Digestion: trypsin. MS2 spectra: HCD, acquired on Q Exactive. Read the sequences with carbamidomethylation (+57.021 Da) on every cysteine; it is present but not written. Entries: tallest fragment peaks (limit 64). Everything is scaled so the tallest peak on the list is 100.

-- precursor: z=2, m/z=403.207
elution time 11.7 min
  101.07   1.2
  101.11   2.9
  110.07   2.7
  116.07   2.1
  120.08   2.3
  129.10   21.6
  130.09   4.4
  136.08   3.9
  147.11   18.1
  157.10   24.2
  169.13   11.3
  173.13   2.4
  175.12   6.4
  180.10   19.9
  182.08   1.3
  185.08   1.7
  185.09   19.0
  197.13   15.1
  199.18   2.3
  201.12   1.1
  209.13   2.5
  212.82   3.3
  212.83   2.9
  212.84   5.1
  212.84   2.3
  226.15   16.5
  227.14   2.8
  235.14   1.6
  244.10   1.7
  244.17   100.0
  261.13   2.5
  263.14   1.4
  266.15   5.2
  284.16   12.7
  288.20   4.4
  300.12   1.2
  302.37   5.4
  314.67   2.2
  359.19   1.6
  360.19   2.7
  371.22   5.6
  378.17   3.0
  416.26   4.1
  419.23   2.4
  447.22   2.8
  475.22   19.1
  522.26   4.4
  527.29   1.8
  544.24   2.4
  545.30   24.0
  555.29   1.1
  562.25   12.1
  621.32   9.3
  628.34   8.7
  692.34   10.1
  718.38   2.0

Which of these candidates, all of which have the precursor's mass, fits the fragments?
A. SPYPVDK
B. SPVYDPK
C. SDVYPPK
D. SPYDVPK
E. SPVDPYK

Selected: B, SPVYDPK.

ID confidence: 99%
Fragment annotation: 101.11 -> imm(K); 129.10 -> y_1-H2O; 130.09 -> y_1-NH3; 136.08 -> imm(Y); 147.11 -> y_1; 157.10 -> a_2; 169.13 -> int PV-CO; 185.09 -> b_2; 197.13 -> int PV; 226.15 -> y_2-H2O; 227.14 -> y_2-NH3; 235.14 -> int VY-CO; 244.17 -> y_2; 263.14 -> int VY; 266.15 -> b_3-H2O; 284.16 -> b_3; 359.19 -> y_3; 360.19 -> int PVY; 378.17 -> int VYD; 419.23 -> a_4; 447.22 -> b_4; 475.22 -> int PVYD; 522.26 -> y_4; 544.24 -> b_5-H2O; 562.25 -> b_5; 621.32 -> y_5; 718.38 -> y_6